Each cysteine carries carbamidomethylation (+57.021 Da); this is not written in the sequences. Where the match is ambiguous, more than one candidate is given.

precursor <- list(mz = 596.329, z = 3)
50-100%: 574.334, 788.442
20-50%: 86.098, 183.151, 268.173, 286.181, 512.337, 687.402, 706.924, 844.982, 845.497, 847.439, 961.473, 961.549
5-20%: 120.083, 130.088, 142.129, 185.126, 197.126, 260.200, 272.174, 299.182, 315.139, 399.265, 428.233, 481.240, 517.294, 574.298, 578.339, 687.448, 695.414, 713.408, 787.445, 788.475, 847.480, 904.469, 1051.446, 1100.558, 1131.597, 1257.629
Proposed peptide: LTALLGSGLNCLGAWIK (prob. 0.99)
Mods: only the fixed ones; Matched intensity: 50%; Bond coverage: 10 of 16; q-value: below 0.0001; Protein's organism: Homo sapiens; Precursor neutral mass: 1785.965 Da
Fragment matches: 86.098 is immonium L/I, 130.088 is y1-NH3, 185.126 is int(AL), 197.126 is b2-H2O, 260.200 is y2, 286.181 is b3, 399.265 is b4, 481.240 is y8^2, 512.337 is b5, 574.334 is y5, 687.402 is y6, 695.414 is b8-H2O, 713.408 is b8, 847.439 is y7, 961.473 is y8, 1100.558 is b11, 1131.597 is y10, 1257.629 is y12-H2O

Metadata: Sampled organism(s): Homo sapiens. The sample: strain: 201B7 induced pluripotent stem cell line (passage 32); material: cell lysate tryptic digest. Digestion: trypsin. MS used: TripleTOF 5600.